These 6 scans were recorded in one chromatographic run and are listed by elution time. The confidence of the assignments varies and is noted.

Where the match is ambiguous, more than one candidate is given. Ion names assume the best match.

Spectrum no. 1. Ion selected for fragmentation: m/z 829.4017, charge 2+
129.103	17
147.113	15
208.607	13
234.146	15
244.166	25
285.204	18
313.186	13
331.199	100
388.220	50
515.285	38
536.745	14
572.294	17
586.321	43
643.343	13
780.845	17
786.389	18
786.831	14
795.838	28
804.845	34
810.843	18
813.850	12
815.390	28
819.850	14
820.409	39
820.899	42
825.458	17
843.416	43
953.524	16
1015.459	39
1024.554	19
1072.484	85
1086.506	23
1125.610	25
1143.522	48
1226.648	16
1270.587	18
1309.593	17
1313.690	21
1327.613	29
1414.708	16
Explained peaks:
m/z 147.113: y1
m/z 234.146: y2
m/z 331.199: y3
m/z 515.285: y5
m/z 586.321: y6
m/z 815.390: y9
m/z 285.204: b2
m/z 843.416: b6
m/z 1072.484: b9
m/z 536.745: b9²⁺
m/z 1143.522: b10
m/z 1327.613: b12
m/z 129.103: y1-H2O
m/z 313.186: y3-H2O
m/z 1309.593: b12-H2O
Sequence: RKWAED(+57.02)GGDAPSPSK (confidence 35%); or RKWAE(+57.02)DGGDAPSPSK (confidence 25%); or RK(+57.02)WAEDGGDAPSPSK (confidence 5%)

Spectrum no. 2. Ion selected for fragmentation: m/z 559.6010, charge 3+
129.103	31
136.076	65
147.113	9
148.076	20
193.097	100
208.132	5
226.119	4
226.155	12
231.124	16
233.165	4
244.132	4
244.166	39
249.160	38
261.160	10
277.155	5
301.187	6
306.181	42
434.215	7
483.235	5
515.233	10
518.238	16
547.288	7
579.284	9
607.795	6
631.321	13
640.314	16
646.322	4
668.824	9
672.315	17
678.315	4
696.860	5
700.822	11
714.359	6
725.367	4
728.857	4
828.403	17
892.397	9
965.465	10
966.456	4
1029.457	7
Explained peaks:
m/z 147.113: y1
m/z 244.166: y2
m/z 518.238: y5
m/z 631.321: y6
m/z 892.397: y8
m/z 1029.457: y9
m/z 515.233: y9²⁺
m/z 579.284: y10²⁺
m/z 672.315: y12²⁺
m/z 728.857: y13²⁺
m/z 129.103: y1-H2O
m/z 226.155: y2-H2O
m/z 714.359: y7-CH4SO
m/z 828.403: y8-CH4SO
m/z 965.465: y9-CH4SO
m/z 483.235: y9-CH4SO²⁺
m/z 640.314: y12-CH4SO²⁺
m/z 696.860: y13-CH4SO²⁺
m/z 193.097: a1
m/z 306.181: a2
m/z 136.076: imm. Y
Sequence: (+57.02)-YIADKHNM(+15.99)LGGC(+57.02)PK (confidence 55%); or YIADK(+57.02)HNM(+15.99)LGGC(+57.02)PK (confidence 15%); or YIAD(+57.02)KHNM(+15.99)LGGC(+57.02)PK (confidence 5%)

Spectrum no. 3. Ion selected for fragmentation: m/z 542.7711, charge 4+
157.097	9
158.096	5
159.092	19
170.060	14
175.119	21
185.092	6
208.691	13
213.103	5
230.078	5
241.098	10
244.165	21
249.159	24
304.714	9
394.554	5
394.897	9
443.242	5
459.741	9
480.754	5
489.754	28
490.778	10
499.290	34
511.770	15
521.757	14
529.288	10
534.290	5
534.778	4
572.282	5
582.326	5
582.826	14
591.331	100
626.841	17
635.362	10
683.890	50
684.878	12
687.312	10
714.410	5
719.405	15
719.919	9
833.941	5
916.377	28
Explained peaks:
m/z 175.119: y1
m/z 529.288: y4
m/z 499.290: y8²⁺
m/z 591.331: y10²⁺
m/z 394.554: y10³⁺
m/z 626.841: y11²⁺
m/z 443.242: b3
m/z 572.282: b4
m/z 687.312: b5
m/z 916.377: b8
m/z 490.778: y8-NH3²⁺
m/z 534.290: y9-NH3²⁺
m/z 582.326: y10-H2O²⁺
m/z 582.826: y10-NH3²⁺
m/z 157.097: int PS-CO
m/z 185.092: int PS
m/z 230.078: int DGG
m/z 159.092: imm. W
Sequence: K(+57.02)WAEDGGDAPSPSKRPWAR (confidence 20%); or (+57.02)-KWAEDGGDAPSPSKRPWAR (confidence 10%)

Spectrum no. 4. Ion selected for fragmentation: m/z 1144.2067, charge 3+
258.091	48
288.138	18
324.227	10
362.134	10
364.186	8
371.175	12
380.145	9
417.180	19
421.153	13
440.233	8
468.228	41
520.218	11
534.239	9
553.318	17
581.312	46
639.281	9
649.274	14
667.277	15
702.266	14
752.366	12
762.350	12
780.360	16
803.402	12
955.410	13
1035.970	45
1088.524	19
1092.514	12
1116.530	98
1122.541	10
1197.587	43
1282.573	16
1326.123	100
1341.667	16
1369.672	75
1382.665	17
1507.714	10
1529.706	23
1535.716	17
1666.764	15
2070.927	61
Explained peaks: no ion series assigned
Sequence: unknown

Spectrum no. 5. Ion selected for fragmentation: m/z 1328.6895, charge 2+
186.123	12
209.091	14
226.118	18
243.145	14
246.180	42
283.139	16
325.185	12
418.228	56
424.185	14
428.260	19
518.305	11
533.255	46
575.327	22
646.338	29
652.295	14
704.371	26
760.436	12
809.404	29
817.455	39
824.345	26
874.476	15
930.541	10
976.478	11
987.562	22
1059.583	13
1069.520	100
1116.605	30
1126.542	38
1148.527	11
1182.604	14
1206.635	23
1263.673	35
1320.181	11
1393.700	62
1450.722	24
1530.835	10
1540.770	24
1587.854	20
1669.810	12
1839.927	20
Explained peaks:
m/z 246.180: y2
m/z 418.228: y4
m/z 533.255: y5
m/z 646.338: y6
m/z 809.404: y7
m/z 1069.520: y9
m/z 1182.604: y10
m/z 1393.700: y12
m/z 1540.770: y13
m/z 1669.810: y14
m/z 1839.927: y16
m/z 243.145: b2
m/z 428.260: b3
m/z 575.327: b4
m/z 704.371: b5
m/z 817.455: b6
m/z 874.476: b7
m/z 987.562: b8
m/z 1116.605: b9
m/z 1263.673: b10
m/z 1587.854: b13
m/z 226.118: b2-NH3
m/z 1320.181: precursor-NH3²⁺
m/z 325.185: int PNL
m/z 424.185: int PYY
m/z 652.295: int PYYID
Sequence: NKK(+57.02)FELGLEFPNLPYYIDGDVK (confidence 50%); or (+57.02)-NKKFELGLEFPNLPYYIDGDVK (confidence 20%)

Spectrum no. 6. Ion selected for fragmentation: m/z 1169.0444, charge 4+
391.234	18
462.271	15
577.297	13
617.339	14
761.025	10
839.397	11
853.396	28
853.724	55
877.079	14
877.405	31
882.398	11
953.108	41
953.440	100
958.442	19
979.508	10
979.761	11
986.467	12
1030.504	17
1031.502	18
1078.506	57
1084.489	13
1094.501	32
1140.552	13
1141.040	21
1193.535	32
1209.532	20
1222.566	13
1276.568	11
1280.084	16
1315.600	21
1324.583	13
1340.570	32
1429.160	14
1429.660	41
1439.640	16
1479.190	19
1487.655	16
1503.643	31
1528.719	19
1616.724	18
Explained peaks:
m/z 391.234: y3
m/z 462.271: y4
m/z 577.297: y5
m/z 1094.501: y9
m/z 1209.532: y10
m/z 1340.570: y11
m/z 1503.643: y12
m/z 1616.724: y13
m/z 1078.506: y27³⁺
m/z 1031.502: b8
m/z 839.397: b14²⁺
m/z 1084.489: b18²⁺
m/z 1141.040: b19²⁺
m/z 761.025: b19³⁺
m/z 1222.566: b20²⁺
m/z 1280.084: b21²⁺
m/z 853.724: b21³⁺
m/z 1315.600: b22²⁺
m/z 877.405: b22³⁺
m/z 1429.660: b24²⁺
m/z 953.440: b24³⁺
m/z 1479.190: b25²⁺
m/z 986.467: b25³⁺
m/z 1528.719: b26²⁺
m/z 1030.504: y9-CH4SO
m/z 1276.568: y11-CH4SO
m/z 1439.640: y12-CH4SO
Sequence: LC(+57.02)HKTYLN(+0.98)GDHVTHPDFMLYDALDVVLYMDPM(+15.99)C(+57.02)LDAFPK via the M+1 peak (confidence 90%)
Molecular formula: C210H311N49O62S5 | Matched intensity: 74% | Protein match: Glutathione S-transferase class-mu 26 kDa isozyme (P08515)

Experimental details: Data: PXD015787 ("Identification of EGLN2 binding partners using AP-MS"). Organism: Homo sapiens. GST pull-down from cell lysates; proteins reduced, alkylated and trypsin-digested overnight; peptides desalted and analysed by nanoLC-MS/MS on Easy nLC 1000 coupled to Q Exactive HF. Experimental condition: material: cell lysate GST pull-down; extract: GST affinity purification, tryptic peptides. Proteolysis was carried out with trypsin. Frag. method: HCD.